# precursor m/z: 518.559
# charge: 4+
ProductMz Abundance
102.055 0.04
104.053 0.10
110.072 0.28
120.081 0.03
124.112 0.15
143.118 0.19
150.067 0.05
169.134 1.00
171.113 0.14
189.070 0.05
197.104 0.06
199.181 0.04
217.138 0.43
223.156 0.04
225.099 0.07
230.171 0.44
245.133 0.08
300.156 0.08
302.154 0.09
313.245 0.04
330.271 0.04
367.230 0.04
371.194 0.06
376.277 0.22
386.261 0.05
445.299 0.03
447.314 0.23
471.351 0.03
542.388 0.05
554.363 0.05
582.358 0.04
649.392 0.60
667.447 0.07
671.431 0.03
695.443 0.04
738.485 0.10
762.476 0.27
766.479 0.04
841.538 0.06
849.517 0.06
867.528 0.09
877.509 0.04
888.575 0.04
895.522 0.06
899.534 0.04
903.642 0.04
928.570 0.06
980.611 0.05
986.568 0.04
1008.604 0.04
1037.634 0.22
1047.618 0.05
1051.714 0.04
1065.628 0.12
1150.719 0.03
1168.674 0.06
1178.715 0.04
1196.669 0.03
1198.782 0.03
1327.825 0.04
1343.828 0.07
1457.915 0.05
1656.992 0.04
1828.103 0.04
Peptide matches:
* LMGLEALK(tmt)SHIMAAK(tmt): 0.99
Modifications: a TMT 6/10/11-plex tag on K8 and a TMT 6/10/11-plex tag on K15
Chemical formula: C87[13C]8H165N21[15N]2O23S2
Bond coverage: 10 of 14
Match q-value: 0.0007
Species: Homo sapiens
Labelled peaks: 102.06 = imm. E | 104.05 = imm. M | 110.07 = imm. H | 217.14 = a2 | 230.17 = tag ion | 245.13 = b2 | 300.16 = int. GLE | 302.15 = b3 | 371.19 = int. GLEA | 376.28 = y1 | 447.31 = y2 | 542.39 = int. ALK(tmt) | 582.36 = int. K(tmt)SH | 649.39 = y4 | 671.43 = int. EALK(tmt) | 695.44 = int. LK(tmt)SH | 762.48 = y5 | 899.53 = y6 | 986.57 = y7 | 1343.83 = y8 | 1656.99 = y11

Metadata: Sample source (organism): Homo sapiens. Recorded for this sample: strain: iPSC line with NKX2-1 GFP and SFTPC tdTomato reporters; material: iPSC-derived alveolar epithelial type 2 cells; genotype: doxycycline-inducible KRAS G12D in AAVS1; extract: whole proteome; tmt mix: doxycycline vs vehicle. Protein digestion was performed with trypsin. For these measurements the instrument was Q Exactive HF-X. Charge deconvolution was applied to those fragments whose charge was readable.